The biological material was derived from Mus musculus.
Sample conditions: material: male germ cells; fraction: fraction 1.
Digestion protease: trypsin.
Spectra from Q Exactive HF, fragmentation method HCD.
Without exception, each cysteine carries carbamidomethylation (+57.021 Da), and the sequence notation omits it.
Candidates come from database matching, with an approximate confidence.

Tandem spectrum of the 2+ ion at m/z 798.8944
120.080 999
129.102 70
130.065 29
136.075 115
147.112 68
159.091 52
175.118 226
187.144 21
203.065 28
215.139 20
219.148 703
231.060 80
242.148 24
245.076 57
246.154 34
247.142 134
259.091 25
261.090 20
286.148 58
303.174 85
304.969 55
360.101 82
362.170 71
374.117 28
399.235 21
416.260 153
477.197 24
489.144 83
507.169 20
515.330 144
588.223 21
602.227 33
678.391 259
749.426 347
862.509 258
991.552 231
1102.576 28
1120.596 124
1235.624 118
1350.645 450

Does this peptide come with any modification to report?
Nope.

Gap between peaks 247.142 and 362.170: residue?
That is a gap of 115.028, so it matches aspartate (D) (residue mass 115.027).

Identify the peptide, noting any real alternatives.
FVDDEELAYVIQR 99%

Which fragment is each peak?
[(175.12, "y1"), (303.17, "y2"), (416.26, "y3"), (515.33, "y4"), (678.39, "y5"), (749.43, "y6"), (862.51, "y7"), (991.55, "y8"), (1120.60, "y9"), (1235.62, "y10"), (1350.65, "y11"), (247.14, "b2"), (362.17, "b3"), (477.20, "b4"), (286.15, "y2-NH3"), (399.24, "y3-NH3"), (1102.58, "y9-H2O"), (588.22, "b5-H2O"), (219.15, "a2"), (203.07, "int. DD-CO"), (231.06, "int. DD"), (242.15, "int. IQ"), (245.08, "int. DE"), (259.09, "int. EE"), (360.10, "int. DDE"), (374.12, "int. DEE"), (489.14, "int. DDEE"), (120.08, "imm F"), (136.08, "imm Y")]

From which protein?
Ubiquinone biosynthesis protein COQ4 homolog, mitochondrial (Coq4, Q8BGB8), residues 147 to 159.

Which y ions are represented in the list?
y1, y2, y3, y4, y5, y6, y7, y8, y9, y10 and y11.